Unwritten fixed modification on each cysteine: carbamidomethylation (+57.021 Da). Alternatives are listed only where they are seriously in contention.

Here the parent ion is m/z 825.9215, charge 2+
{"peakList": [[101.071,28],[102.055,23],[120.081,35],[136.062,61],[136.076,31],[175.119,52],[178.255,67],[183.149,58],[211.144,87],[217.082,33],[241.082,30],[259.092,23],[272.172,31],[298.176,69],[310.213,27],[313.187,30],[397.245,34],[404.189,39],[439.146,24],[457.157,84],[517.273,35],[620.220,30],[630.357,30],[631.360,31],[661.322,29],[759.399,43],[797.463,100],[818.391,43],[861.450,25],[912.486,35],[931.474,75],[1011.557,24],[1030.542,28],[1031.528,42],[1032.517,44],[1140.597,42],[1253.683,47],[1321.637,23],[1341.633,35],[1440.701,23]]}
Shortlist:
* PLVGQDEFFLEQTK, probability 0.55
Precursor neutral mass: 1649.828 Da
Fragment matches: y7 at 912.486, y11 at 1341.633, y12 at 1440.701, b2 at 211.144, b3 at 310.213, a2 at 183.149, immonium Q at 101.071, immonium E at 102.055, immonium F at 120.081

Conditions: Species of origin: Homo sapiens. Recorded for this sample: material: cell lysate affinity pull-down; extract: anti-HA pull-down. Digestion was done with trypsin. Fragment spectra were generated by HCD and measured on Orbitrap Fusion Lumos.